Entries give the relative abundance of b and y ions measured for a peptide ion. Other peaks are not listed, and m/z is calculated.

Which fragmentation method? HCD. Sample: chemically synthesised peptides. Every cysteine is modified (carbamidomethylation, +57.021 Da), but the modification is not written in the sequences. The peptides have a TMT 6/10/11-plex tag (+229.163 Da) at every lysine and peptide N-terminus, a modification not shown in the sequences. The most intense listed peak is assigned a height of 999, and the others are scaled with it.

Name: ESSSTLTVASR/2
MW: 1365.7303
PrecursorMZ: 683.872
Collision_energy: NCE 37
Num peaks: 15
175.1190 999 y1
262.1510 70 y2
333.1881 70 y3
359.2128 470 b1
446.2448 130 b2
620.3089 150 b4
646.3882 60 y6
721.3566 500 b5
747.4359 50 y7
834.4406 509 b6
921.5000 230 y9
935.4883 559 b7
1008.5320 599 y10
1034.5568 260 b8
1105.5939 180 b9

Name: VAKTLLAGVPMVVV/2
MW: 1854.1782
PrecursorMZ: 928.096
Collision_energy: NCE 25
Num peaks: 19
217.1547 20 y2
316.2231 20 y3
329.2386 10 b1
544.3163 390 y5
578.3969 70 b7^2
606.9077 120 b8^2
643.3848 10 y6
656.4418 999 b9^2
704.9683 30 b10^2
757.5336 10 b3
770.4885 360 b11^2
771.4433 10 y8
820.0227 919 b12^2
869.5569 779 b13^2
971.6653 20 b5
1084.7494 40 b6
1155.7865 40 b7
1212.8080 40 b8
1311.8765 430 b9

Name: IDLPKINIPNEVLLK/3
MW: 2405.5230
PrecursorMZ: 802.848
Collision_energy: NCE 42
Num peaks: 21
343.2543 160 b1
376.2757 390 y1
458.2812 999 b2
489.3598 290 y2
513.3416 220 b5^2
569.8837 80 b6^2
571.3653 290 b3
602.4438 220 y3
626.9051 410 b7^2
668.4180 50 b4
683.4471 150 b8^2
701.5123 80 y4
788.9950 30 b10^2
830.5549 30 y5
853.5163 30 b11^2
944.5978 40 y6
1025.6759 60 b5
1041.6505 170 y7
1138.7600 10 b6
1154.7346 10 y8
1252.8030 60 b7

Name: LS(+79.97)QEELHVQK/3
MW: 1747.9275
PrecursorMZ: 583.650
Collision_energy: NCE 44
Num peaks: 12
252.6708 10 y2^2
343.2543 260 b1
370.7345 160 y4^2
376.2757 579 y1
504.3343 999 y2
510.2526 30 b2
603.4027 659 y3
638.3112 20 b3
740.4617 130 y4
767.3538 70 b4
896.3964 100 b5
1009.4805 50 b6

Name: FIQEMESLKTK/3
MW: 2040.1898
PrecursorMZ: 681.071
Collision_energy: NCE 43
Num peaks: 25
376.2757 380 y1
377.2386 999 b1
417.7943 70 y3^2
474.3363 60 y4^2
477.3234 460 y2
490.3227 420 b2
517.8524 190 y5^2
582.3737 70 y6^2
618.3813 310 b3
647.8939 110 y7^2
712.4152 80 y8^2
747.4238 380 b4
776.4445 120 y9^2
782.9441 60 b9^2
832.9865 90 y10^2
833.4680 100 b10^2
834.5813 100 y3
947.6653 30 y4
1007.5070 110 b6
1034.6974 70 y5
1094.5389 120 b7
1163.7400 50 y6
1207.6230 30 b8
1294.7805 50 y7
1423.8231 40 y8

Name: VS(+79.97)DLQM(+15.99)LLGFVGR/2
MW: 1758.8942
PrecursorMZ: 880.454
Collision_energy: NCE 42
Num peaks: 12
175.1190 879 y1
232.1404 300 y2
329.2386 999 b1
331.2088 250 y3
478.2773 200 y4
496.2370 60 b2
535.2987 430 y5
611.2639 300 b3
648.3828 240 y6
724.3480 100 b4
761.4669 300 y7
852.4066 150 b5